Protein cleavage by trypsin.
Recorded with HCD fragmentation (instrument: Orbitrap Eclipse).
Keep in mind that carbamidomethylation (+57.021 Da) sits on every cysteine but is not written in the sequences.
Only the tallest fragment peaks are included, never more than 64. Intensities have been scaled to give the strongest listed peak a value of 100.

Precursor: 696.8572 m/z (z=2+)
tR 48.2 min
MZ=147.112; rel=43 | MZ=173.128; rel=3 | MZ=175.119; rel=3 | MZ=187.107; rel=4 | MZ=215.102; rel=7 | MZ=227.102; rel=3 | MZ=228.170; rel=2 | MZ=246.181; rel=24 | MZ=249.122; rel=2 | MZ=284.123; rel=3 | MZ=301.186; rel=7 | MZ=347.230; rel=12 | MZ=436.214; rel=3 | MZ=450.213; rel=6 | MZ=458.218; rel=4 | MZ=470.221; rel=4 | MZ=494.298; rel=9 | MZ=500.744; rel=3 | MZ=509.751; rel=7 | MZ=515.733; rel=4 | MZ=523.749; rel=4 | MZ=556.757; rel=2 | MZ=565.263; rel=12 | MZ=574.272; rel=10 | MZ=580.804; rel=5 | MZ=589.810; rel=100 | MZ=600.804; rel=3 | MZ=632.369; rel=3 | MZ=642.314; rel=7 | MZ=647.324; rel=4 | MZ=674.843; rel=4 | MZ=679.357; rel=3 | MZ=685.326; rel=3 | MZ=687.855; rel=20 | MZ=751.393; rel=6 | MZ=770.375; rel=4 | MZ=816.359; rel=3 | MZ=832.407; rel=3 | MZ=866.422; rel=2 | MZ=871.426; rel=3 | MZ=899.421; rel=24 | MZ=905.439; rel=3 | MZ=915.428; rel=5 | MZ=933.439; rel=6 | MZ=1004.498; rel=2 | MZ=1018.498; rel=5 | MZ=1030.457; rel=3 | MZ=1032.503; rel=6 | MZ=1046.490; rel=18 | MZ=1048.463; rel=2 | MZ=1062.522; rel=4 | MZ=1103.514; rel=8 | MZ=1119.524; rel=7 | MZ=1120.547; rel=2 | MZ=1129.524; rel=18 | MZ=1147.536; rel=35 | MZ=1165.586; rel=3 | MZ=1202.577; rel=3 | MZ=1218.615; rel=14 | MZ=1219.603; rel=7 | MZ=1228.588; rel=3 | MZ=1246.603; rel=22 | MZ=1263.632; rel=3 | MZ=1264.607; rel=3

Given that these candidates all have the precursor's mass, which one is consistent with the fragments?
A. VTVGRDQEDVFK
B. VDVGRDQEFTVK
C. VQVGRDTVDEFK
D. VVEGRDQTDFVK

The answer is B. Ion matches (b and y): 4 for A, 18 for B, 4 for C and 7 for D.

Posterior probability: 99%
Ion assignments: y1 +K 147.112, y2 +V 246.181, y3 +T 347.230, y4 +F 494.298, y6 +QE 751.393, y7 +D 866.422, y10++ +VGR 589.810, y11++ +D 647.324, b2 +VD 215.102, b6 642.314, b7 +Q 770.375, b8 +E 899.421, b8++ 450.213, b9 +F 1046.490, b9++ 523.749, b10 +T 1147.536, b10++ 574.272, b11 +V 1246.603, y2-H2O 228.170, y9-NH3 1062.522, y10-H2O++ 580.804, b10-H2O 1129.524, b10-H2O++ 565.263, b11-H2O 1228.588, a2 187.107, a8 871.426, a9 1018.498, a11 1218.615, precursor-H2O++ 687.855, int(FT) 249.122